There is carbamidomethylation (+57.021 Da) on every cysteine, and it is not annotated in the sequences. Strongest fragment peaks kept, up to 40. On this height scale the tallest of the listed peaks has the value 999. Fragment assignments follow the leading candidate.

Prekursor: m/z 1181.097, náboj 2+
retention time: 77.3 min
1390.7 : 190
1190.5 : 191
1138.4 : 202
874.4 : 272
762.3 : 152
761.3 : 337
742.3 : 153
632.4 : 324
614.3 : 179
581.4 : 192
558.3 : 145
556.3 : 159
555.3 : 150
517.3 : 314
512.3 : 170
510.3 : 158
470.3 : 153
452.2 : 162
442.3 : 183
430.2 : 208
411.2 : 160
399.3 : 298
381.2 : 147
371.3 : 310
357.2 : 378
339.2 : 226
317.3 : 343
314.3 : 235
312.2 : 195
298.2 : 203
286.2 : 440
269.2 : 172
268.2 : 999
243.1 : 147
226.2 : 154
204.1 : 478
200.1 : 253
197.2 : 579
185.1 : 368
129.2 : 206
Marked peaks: 204.1 [y2 +GK] | 317.3 [y3 +L] | 430.2 [y4 +L] | 517.3 [y5 +S] | 632.4 [y6 +D] | 761.3 [y7 +E] | 874.4 [y8 +L] | 1190.5 [y11 +STQ] | 1390.7 [y13 +EA] | 286.2 [b3 +LTA] | 399.3 [b4 +L] | 470.3 [b5 +A] | 614.3 [y6-H2O] | 197.2 [b2-H2O] | 268.2 [b3-H2O] | 381.2 [b4-H2O] | 452.2 [b5-H2O] | 581.4 [b6-NH3] | 371.3 [a4] | 442.3 [a5] | 762.3 [y7 isotope]
Match: LTALAQNMQEASTQLEDSLLGK
Match confidence: very high
Mods: none
Elemental formula: C99H169N27O37S
Theoretical neutral mass: 2360.1893 Da
Share of listed intensity explained: 63%
Cleavages seen: 12 of 21
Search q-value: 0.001
From protein: Rho GTPase-activating protein 17 (ARHGAP17, Q68EM7)
Position in protein: 71-92
Protein's organism: Homo sapiens
Cleavage: one end was not made by the enzyme

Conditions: organism=Homo sapiens. Experimental condition: run type: fraction series; strain: HCCLM3; material: cultured cells; health: hepatocellular carcinoma; medium: DMEM with 10% fetal bovine serum; extract: whole-cell lysate tryptic peptides, high-pH reversed-phase fractionated; fraction: 6. Protease used: trypsin. MS instrument: Q Exactive HF | fragmentation: HCD. Expect fragment mass errors of up to 0.5 m/z.